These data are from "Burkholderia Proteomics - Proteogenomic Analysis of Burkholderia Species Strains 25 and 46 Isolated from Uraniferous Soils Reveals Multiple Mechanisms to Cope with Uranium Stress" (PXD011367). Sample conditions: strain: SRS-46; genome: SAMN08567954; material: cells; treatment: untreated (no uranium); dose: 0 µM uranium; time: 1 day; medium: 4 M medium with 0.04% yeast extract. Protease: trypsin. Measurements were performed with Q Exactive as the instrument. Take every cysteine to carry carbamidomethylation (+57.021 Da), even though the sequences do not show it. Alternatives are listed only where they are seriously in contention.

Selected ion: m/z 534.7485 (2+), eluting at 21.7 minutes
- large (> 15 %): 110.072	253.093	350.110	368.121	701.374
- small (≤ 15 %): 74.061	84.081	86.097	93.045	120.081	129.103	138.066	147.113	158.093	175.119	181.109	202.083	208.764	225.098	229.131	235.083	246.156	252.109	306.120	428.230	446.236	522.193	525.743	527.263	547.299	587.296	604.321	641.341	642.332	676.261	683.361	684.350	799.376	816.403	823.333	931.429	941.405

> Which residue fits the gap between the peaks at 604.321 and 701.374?
The step is 97.053; proline (P) has residue mass 97.053 and matches it.

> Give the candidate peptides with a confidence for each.
1) HDDPGPGFAR, 0.99

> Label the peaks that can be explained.
110.072 imm. H, 120.081 imm. F, 158.093 y1-NH3+, 175.119 y1+, 225.098 a2+, 229.131 y2-NH3+, 235.083 b2-H2O+, 246.156 y2+, 253.093 b2+, 350.110 b3-H2O+, 368.121 b3+, 522.193 b5+, 525.743 parent-H2O++, 527.263 internal PGPGFA, 547.299 y5+, 587.296 y6-NH3+, 604.321 y6+, 684.350 y7-NH3+, 701.374 y7+, 799.376 y8-NH3+, 816.403 y8+, 823.333 b8+, 931.429 y9+

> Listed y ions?
y1, y2, y5, y6, y7, y8 and y9.